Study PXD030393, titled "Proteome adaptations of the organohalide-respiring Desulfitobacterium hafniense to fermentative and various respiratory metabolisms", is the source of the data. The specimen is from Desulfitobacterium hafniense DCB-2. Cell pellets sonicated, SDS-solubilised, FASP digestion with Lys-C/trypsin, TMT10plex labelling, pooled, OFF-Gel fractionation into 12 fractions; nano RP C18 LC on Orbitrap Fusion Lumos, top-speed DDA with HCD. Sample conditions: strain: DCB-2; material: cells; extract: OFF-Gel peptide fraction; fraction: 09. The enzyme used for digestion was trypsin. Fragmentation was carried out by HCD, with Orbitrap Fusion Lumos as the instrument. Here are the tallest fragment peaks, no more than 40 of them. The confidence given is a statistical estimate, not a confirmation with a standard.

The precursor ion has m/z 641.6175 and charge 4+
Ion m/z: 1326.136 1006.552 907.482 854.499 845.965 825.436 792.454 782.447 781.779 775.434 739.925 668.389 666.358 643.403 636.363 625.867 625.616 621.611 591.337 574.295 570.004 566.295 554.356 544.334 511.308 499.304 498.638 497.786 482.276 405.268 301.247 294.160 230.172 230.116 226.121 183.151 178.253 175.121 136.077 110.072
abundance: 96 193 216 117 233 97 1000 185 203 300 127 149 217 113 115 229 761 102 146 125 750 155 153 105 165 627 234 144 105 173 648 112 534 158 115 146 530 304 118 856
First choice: (tmt)-VM(ox)AAVRPDK(tmt)DVDGVHPINR 0.90
PTMs: a TMT 6/10/11-plex tag on the N-terminus, oxidation on M2 and a TMT 6/10/11-plex tag on K9 | Chemical formula: C105[13C]8H189N31[15N]2O32S | Monoisotopic mass: 2562.4106 Da | Share of listed intensity explained: 61% | Bond coverage: 8 of 18 | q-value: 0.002 | Measured neutral mass: 2562.441 Da | Stretches of unproven order: V1-R6, P7-D8, K9-D10, G13-V14, P16-N18
Annotated peaks: y1 (175.121), y4 (499.304), y5 (636.363), y7 (792.454), y8 (907.482), y9 (1006.552), y11 2+ (739.925), y13 2+ (845.965), b12 3+ (591.337), y4-NH3 (482.276), y7-NH3 (775.434), b4-CH4SO (554.356), a1 (301.247), prec-CH4SO 4+ (625.616), int GVH (294.160), immonium H (110.072), tag ion (230.172), prec-CH4SO 4+ isotope (625.867)